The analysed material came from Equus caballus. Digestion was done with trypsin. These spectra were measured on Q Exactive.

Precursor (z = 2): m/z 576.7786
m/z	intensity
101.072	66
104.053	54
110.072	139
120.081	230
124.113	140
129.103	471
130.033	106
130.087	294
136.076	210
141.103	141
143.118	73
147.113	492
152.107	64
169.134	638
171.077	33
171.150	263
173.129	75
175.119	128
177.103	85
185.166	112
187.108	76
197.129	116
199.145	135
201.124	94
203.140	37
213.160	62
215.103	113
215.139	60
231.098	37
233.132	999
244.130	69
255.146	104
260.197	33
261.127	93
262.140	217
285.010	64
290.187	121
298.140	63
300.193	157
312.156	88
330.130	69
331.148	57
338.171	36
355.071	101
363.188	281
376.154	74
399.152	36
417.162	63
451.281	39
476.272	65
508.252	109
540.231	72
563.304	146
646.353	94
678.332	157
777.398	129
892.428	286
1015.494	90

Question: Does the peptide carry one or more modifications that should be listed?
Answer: Yes, record oxidation on M1.

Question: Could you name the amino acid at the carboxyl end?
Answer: K = lysine.

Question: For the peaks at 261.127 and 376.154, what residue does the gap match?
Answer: The gap equals 115.027 and corresponds to aspartate (D), which has a residue mass of 115.027.

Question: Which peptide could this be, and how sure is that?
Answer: M(ox)IDVDSLTDK, 0.99

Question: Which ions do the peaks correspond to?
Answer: 104.053 [imm. M]; 129.103 [y1-H2O]; 130.087 [y1-NH3]; 147.113 [y1]; 197.129 [b2-CH4SO]; 233.132 [a2]; 244.130 [y2-H2O]; 261.127 [b2]; 262.140 [y2]; 312.156 [b3-CH4SO]; 330.130 [int(DVD)]; 363.188 [y3]; 376.154 [b3]; 417.162 [int(DVDS)]; 476.272 [y4]; 563.304 [y5]; 678.332 [y6]; 777.398 [y7]; 892.428 [y8]